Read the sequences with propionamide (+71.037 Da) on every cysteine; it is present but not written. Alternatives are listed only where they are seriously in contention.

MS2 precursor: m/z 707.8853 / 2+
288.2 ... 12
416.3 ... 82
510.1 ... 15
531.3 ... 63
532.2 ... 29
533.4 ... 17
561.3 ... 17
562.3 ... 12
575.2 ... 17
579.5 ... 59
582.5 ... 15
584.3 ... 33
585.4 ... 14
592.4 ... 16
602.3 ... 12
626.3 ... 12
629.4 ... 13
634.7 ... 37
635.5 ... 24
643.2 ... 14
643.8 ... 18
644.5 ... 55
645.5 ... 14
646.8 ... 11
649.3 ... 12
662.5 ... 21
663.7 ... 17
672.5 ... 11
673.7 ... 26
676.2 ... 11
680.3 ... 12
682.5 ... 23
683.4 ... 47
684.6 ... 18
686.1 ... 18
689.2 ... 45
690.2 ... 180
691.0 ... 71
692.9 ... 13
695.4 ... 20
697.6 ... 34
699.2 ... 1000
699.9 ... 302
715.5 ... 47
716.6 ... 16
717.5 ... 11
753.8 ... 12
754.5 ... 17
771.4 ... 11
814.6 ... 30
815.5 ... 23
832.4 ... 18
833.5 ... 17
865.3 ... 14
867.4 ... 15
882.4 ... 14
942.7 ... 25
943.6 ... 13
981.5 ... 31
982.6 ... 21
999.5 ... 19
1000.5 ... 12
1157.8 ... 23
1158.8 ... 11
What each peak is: 416.3 y3, 531.3 y4, 644.5 y5, 715.5 y6, 814.6 y7, 942.7 y8, 1157.8 y10, 579.5 y10++, 697.6 y6-H2O, 584.3 b5-NH3, 682.5 b6-H2O, 683.4 b6-NH3, 981.5 b9-H2O, 699.2 parent-H2O++, 699.9 parent-NH3++, 532.2 y4 13C, 585.4 b5-NH3 13C, 645.5 y5 13C, 716.6 y6 13C, 943.6 y8 13C, 1158.8 y10 13C
Peptide: QESQQVALDLRK [near certain]
Elemental formula: C59H103N19O21 | Theoretical neutral mass: 1413.7576 Da | Backbone bonds with an ion: 7 of 11 | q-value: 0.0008 | Neutral mass: 1413.756 Da | Residues the ladder does not order: Q1-E2, S3-Q4, L10-K12

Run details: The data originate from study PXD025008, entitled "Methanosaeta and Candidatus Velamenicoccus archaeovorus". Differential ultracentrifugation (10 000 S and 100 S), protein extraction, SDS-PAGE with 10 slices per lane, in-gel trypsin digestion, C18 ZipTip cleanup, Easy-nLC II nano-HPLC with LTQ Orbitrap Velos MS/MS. The enzyme used for digestion was trypsin. For these measurements the instrument was LTQ Orbitrap Velos and fragmentation was done by CID. The fragment scans are low resolution (about ±0.5 m/z).